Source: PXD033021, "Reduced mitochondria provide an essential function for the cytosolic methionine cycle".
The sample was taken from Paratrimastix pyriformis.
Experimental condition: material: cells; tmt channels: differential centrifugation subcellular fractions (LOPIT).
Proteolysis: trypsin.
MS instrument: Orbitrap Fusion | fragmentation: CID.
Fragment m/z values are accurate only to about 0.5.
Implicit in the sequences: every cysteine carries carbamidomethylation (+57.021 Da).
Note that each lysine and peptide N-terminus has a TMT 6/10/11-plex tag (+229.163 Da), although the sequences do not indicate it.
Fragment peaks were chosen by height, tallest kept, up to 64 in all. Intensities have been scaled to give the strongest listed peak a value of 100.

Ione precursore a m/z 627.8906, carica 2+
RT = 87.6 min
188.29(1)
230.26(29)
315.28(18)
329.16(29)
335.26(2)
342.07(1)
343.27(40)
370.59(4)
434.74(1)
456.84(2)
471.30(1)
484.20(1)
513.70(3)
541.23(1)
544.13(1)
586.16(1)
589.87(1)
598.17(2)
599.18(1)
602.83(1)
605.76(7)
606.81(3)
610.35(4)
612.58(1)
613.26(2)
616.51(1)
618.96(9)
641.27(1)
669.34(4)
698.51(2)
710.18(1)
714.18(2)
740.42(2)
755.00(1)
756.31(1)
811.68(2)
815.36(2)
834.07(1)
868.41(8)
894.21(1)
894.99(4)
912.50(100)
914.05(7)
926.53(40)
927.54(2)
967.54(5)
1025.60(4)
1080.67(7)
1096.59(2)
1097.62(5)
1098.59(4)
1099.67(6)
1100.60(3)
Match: LPTGAAQVLR
Chance of being right: 0.99
Modified residues: only the fixed ones
Chemical formula: C53[13C]4H100N15[15N]O15
Share of listed intensity explained: 57%
Bond coverage: 7 of 9
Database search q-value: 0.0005
From protein: Uncharacterized protein (PAPYR_334, A0ABQ8UVE9)
Observed mass: 1253.767 Da
Marked peaks:
188.29(1) "unknown"
230.26(29) "unknown"
315.28(18) "a(1)"
329.16(29) "y(6)++"
335.26(2) "unknown"
342.07(1) "unknown"
343.27(40) "b(1)"
370.59(4) "unknown"
434.74(1) "unknown"
456.84(2) "unknown"
471.30(1) "unknown"
484.20(1) "unknown"
513.70(3) "unknown"
541.23(1) "unknown"
544.13(1) "unknown"
586.16(1) "unknown"
589.87(1) "unknown"
598.17(2) "unknown"
599.18(1) "unknown"
602.83(1) "unknown"
605.76(7) "unknown"
606.81(3) "unknown"
610.35(4) "unknown"
612.58(1) "unknown"
613.26(2) "unknown"
616.51(1) "unknown"
618.96(9) "p-H2O++"
641.27(1) "unknown"
669.34(4) "b(5)"
698.51(2) "unknown"
710.18(1) "unknown"
714.18(2) "unknown"
740.42(2) "b(6)"
755.00(1) "unknown"
756.31(1) "unknown"
811.68(2) "unknown"
815.36(2) "unknown"
834.07(1) "unknown"
868.41(8) "b(7)"
894.21(1) "unknown"
894.99(4) "unknown"
912.50(100) "y(9)"
914.05(7) "unknown"
926.53(40) "unknown"
927.54(2) "unknown"
967.54(5) "b(8)"
1025.60(4) "unknown"
1080.67(7) "b(9)"
1096.59(2) "unknown"
1097.62(5) "unknown"
1098.59(4) "unknown"
1099.67(6) "unknown"
1100.60(3) "unknown"